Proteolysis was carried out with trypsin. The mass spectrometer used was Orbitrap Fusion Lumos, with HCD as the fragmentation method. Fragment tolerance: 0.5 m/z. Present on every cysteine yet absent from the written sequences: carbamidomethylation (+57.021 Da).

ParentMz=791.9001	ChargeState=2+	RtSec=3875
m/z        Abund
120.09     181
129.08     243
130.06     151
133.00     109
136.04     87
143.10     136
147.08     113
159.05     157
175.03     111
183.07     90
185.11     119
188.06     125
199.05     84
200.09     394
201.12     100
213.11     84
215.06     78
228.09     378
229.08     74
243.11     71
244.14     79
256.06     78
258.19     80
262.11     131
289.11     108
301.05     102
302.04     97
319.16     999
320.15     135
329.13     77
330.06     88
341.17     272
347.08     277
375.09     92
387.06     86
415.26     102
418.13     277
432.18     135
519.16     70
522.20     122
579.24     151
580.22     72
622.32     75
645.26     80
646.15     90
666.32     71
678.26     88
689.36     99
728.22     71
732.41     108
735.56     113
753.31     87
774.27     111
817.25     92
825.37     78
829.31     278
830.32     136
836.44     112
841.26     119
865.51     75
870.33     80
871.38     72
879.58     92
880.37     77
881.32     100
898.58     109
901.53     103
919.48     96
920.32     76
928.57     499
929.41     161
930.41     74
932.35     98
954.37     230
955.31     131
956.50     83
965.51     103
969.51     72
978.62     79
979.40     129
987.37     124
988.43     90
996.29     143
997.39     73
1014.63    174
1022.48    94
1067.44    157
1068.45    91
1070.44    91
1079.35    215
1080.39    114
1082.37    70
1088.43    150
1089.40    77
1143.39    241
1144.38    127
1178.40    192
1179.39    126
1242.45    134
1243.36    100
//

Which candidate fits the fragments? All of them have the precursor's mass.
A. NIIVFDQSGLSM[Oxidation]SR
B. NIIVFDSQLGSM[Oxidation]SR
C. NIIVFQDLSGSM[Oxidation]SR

A, that is, NIIVFDQSGLSM[Oxidation]SR. Counting the matched b and y ions gives 12 for A, 10 for B and 10 for C.

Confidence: 99%
Assignments: 175.03 = y1, 262.11 = y2, 666.32 = y6, 753.31 = y7, 881.32 = y8, 996.29 = y9, 1143.39 = y10, 1242.45 = y11, 678.26 = y12²⁺, 228.09 = b2, 341.17 = b3, 244.14 = y2-H2O, 1070.44 = b10-NH3, 200.09 = a2, 120.09 = Imm-F, 997.39 = y9 13C, 1144.38 = y10 13C, 1243.36 = y11 13C